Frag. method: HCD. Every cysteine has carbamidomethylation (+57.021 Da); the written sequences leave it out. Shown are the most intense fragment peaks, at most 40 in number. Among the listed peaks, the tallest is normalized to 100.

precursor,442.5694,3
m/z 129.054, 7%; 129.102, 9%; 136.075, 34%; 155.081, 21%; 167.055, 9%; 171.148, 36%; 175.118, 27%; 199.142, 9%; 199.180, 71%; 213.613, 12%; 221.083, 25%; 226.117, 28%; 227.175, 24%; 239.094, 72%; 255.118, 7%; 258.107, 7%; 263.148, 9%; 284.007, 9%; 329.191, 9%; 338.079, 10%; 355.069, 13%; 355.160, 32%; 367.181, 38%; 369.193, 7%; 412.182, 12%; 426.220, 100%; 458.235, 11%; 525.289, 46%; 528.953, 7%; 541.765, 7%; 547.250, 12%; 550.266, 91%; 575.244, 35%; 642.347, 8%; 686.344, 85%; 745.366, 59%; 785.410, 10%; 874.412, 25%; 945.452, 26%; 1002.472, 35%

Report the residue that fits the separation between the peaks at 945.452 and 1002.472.
Delta = 57.020; match: glycine (G) (residue mass 57.021).

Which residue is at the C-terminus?
R, that is, arginine.

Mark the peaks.
y_1 175.118; y_3 369.193; y_4 426.220; y_4(2+) 213.613; y_5 525.289; y_5(2+) 263.148; y_7 745.366; y_8 874.412; y_9 945.452; y_10 1002.472; y_11(2+) 550.266; y_11(3+) 367.181; b_2 227.175; a_2 199.180; internal PG 155.081; internal PGA 226.117; internal GAE 258.107; internal PGAE 355.160; internal PGAEG 412.182; internal PGAEGY 575.244; imm. Y 136.075

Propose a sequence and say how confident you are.
LLPGAEGYVGGHR
Estimated probability: 99%